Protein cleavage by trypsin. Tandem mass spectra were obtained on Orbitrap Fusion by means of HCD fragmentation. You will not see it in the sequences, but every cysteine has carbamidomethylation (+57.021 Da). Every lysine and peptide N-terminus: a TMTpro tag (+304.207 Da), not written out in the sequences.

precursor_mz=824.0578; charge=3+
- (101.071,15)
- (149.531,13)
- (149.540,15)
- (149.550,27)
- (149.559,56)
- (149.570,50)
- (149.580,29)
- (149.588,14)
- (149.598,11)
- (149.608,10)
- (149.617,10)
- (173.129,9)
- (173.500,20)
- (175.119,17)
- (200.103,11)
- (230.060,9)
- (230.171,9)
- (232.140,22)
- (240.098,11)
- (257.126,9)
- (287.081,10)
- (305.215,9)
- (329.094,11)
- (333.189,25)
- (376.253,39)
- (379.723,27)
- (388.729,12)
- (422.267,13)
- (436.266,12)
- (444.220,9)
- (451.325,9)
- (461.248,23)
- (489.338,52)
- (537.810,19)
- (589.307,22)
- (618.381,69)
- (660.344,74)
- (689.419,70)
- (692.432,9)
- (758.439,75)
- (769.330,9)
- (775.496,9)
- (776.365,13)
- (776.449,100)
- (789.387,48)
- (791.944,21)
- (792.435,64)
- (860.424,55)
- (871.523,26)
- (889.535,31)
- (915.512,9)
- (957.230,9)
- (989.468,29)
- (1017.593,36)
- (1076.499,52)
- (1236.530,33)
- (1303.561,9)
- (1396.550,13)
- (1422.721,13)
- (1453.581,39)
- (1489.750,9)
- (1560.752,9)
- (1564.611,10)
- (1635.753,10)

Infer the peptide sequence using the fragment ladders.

Taking the precursor at m/z 824.0578 with its charge of 3+, we get a neutral mass of 2469.152 Da.

y-ion ladder, read starting at the C-terminus, from H2O plus a proton (19.018):
y1 175.119: +156.101 = R
y2 232.140: +57.021 = G
y3 333.189: +101.049 = T
y4 461.248: +128.059 = Q
y5 589.307: +128.059 = Q
y6 660.344: +71.037 = A
y7 789.387: +129.043 = E
y8 860.424: +71.037 = A
y9 989.468: +129.044 = E
y10 1076.499: +87.031 = S
y11 1236.530: +160.031 = C(+57.02)
y12 1396.550: +160.020 = C(+57.02)
y13 1453.581: +57.031 = G
Gap from the last y ion to MH+: 1016.58 = residues not identified by this step

From the N-terminus, the b series, with one proton (1.007) as its origin:
b1 376.253: +375.246 = A with the terminal +304.21
b2 489.338: +113.085 = L/I
b3 618.381: +129.043 = E
b4 689.419: +71.038 = A
b5 776.449: +87.030 = S
b6 889.535: +113.086 = L/I
b7 1017.593: +128.058 = Q

The peptide in the match is AIEASLQGCCSEAEAQQTGR, at 2469.155 Da by calculation. The mass differences alone cannot distinguish L from I.

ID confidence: very high, 99%
Annotated peaks:
101.07 → Q immonium
175.12 → y1
200.10 → int. AQ
232.14 → y2
257.13 → int. QQ
305.22 → intact tag
333.19 → y3
376.25 → b1
444.22 → y4-NH3
461.25 → y4
489.34 → b2
589.31 → y5
618.38 → b3
660.34 → y6
689.42 → b4
758.44 → b5-H2O
776.45 → b5
789.39 → y7
860.42 → y8
871.52 → b6-H2O
889.54 → b6
989.47 → y9
1017.59 → b7
1076.50 → y10
1236.53 → y11
1396.55 → y12
1453.58 → y13
1564.61 → y14-NH3